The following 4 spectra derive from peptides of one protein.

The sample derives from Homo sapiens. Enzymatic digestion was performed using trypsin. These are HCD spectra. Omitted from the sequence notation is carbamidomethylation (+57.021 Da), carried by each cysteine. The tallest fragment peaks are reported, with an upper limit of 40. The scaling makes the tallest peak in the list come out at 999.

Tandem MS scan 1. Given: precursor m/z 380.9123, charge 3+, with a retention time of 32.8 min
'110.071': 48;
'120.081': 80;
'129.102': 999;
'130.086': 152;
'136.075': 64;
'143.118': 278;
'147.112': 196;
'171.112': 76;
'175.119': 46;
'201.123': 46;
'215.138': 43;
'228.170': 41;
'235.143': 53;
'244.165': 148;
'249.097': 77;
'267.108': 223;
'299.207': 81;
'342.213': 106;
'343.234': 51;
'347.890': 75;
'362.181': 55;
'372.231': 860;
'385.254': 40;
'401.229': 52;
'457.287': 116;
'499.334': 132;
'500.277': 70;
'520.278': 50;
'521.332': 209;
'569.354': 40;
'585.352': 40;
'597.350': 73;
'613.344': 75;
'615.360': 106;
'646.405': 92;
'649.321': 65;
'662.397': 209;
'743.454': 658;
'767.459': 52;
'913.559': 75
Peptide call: VKGIPFRPVK
Chance of being right: 99%
Other contenders: none close
Marked peaks: imm(F) = 120.081; y1-18 = 129.102; y1-17 = 130.086; internal GI-28 = 143.118; y1 = 147.112; internal GI = 171.112; b2 = 228.170; internal KGI = 299.207; y3 = 343.234; y9^3 = 347.890; y6^2 = 372.231; internal PFR = 401.229; y8^2 = 457.287; y4 = 499.334; y9^2 = 521.332; internal PFRPV = 597.350; y5 = 646.405; y6 = 743.454; y8 = 913.559

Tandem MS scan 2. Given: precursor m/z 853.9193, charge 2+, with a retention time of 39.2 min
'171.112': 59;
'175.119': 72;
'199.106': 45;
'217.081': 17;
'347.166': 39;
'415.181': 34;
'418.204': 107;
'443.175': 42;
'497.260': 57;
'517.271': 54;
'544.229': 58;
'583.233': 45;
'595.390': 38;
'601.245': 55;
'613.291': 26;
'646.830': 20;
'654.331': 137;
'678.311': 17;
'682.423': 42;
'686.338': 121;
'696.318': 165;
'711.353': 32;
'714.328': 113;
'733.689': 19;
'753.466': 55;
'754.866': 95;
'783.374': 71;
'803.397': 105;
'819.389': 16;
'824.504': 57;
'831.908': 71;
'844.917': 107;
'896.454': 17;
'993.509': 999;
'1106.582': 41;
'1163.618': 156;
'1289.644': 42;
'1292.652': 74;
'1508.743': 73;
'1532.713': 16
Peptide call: TPSQ[Deamidated]EGLPLEHVAGDR
Chance of being right: 99%
Other contenders: none close
Marked peaks: a2 = 171.112; y1 = 175.119; b2 = 199.106; internal SQ[Deamidated] = 217.081; y3 = 347.166; b4 = 415.181; y4 = 418.204; internal PSQ[Deamidated]E = 443.175; y9^2 = 497.260; y5 = 517.271; b5 = 544.229; b6-18 = 583.233; b6 = 601.245; y12^2 = 646.830; y6 = 654.331; a7 = 686.338; b7-18 = 696.318; y13^2 = 711.353; b7 = 714.328; y14^2 = 754.866; y7 = 783.374; y15^2 = 803.397; p-18^2 = 844.917; y8 = 896.454; y9 = 993.509; y10 = 1106.582; y11 = 1163.618; b12 = 1289.644; y12 = 1292.652; y14 = 1508.743; b15 = 1532.713

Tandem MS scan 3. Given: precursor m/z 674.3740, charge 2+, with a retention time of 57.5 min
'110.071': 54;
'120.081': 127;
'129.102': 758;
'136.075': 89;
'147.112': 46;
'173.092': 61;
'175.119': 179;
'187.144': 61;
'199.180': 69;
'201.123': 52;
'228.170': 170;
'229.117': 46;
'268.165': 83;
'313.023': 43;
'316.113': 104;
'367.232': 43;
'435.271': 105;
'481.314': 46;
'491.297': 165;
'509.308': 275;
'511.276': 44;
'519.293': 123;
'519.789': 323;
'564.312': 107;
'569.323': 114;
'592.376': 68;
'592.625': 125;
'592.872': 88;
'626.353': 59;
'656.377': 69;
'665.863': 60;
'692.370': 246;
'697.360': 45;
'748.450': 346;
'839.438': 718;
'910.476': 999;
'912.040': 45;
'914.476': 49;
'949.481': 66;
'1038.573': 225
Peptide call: [Gln->pyro-Glu]-QVVKAFQEFIR
Chance of being right: 99%
Other contenders: none close
Marked peaks: imm(F) = 120.081; y1 = 175.119; internal VK = 228.170; y3 = 435.271; a5 = 481.314; b5-18 = 491.297; b5 = 509.308; y8-17^2 = 511.276; y8^2 = 519.789; y4 = 564.312; y9^2 = 569.323; b6 = 656.377; p-17^2 = 665.863; y5 = 692.370; y6 = 839.438; y7 = 910.476; y8 = 1038.573

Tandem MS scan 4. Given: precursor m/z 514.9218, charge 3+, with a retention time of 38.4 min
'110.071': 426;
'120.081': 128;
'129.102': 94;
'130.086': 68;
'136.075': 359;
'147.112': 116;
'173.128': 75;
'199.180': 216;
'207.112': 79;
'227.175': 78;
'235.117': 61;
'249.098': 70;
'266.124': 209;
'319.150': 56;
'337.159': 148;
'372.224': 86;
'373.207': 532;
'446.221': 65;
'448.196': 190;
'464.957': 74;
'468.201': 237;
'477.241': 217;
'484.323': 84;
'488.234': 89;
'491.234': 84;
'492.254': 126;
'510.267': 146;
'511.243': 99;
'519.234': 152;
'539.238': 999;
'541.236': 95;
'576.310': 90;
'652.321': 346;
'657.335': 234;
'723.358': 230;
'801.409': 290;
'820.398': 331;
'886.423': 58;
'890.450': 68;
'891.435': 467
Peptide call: HQAMAIAYFHPQ[Deamidated]K
Chance of being right: 99%
Other contenders: none close
Marked peaks: imm(H) = 110.071; imm(F) = 120.081; y1-18 = 129.102; y1-17 = 130.086; imm(Y) = 136.075; y1 = 147.112; internal HP = 235.117; b2-17 = 249.098; b2 = 266.124; b3-18 = 319.150; b3 = 337.159; y3 = 373.207; y7^2 = 446.221; internal YFH = 448.196; b4 = 468.201; y4-18 = 492.254; y4 = 510.267; a5 = 511.243; internal AYFH = 519.234; b5 = 539.238; b6 = 652.321; y5 = 657.335; b7 = 723.358; y6 = 820.398; b8 = 886.423; y7 = 891.435

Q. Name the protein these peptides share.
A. tRNA (uracil-5-)-methyltransferase homolog A (TRMT2A, Q8IZ69).

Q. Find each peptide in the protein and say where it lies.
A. QVVKAFQEFIR (287-297), HQAMAIAYFHPQK (324-336), TPSQEGLPLEHVAGDR (376-391), VKGIPFRPVK (558-567).

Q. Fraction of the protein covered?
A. 50 of 625 residues covered (8%).